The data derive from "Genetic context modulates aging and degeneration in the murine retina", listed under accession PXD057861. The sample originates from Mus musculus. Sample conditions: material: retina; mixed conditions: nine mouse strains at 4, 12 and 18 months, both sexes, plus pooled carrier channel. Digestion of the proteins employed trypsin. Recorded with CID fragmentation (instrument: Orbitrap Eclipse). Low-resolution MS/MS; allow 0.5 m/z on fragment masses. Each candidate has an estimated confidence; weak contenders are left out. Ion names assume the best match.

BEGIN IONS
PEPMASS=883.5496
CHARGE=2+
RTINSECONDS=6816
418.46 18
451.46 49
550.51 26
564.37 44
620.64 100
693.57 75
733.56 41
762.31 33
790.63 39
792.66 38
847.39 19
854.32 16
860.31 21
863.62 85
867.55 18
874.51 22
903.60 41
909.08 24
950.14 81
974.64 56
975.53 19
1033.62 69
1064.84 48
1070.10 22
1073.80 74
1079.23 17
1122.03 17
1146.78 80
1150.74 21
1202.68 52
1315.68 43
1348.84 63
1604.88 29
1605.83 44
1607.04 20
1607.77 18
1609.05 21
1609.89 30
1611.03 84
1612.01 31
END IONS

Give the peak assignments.
- 451.46: y1 +K(tmtpro)
- 564.37: y2 +L
- 693.57: y3 +E
- 792.66: y4 +V
- 863.62: y5 +A
- 1033.62: y7 +GL
- 1146.78: y8 +L
- 1348.84: y10 +SD
- 418.46: b1 +(tmtpro)-I
- 620.64: b3 +SD
- 733.56: b4 +L
- 790.63: b5 +G
- 903.60: b6 +L
- 974.64: b7 +A
- 1073.80: b8 +V
- 1202.68: b9 +E
- 1315.68: b10 +L
- 874.51: p-H2O²⁺
- 975.53: b7 iso1

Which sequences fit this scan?
1) (tmtpro)-ISDLGLAVELK(tmtpro) (prob. 0.99)

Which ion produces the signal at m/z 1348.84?
That's y10 at m/z 1348.84, in other words the last 10 residues (SDLGLAVELK), charge 1+.

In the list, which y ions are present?
y1, y2, y3, y4, y5, y7, y8 and y10.

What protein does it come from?
Rhodopsin kinase GRK1 (Grk1, Q9WVL4), residues 333 to 343.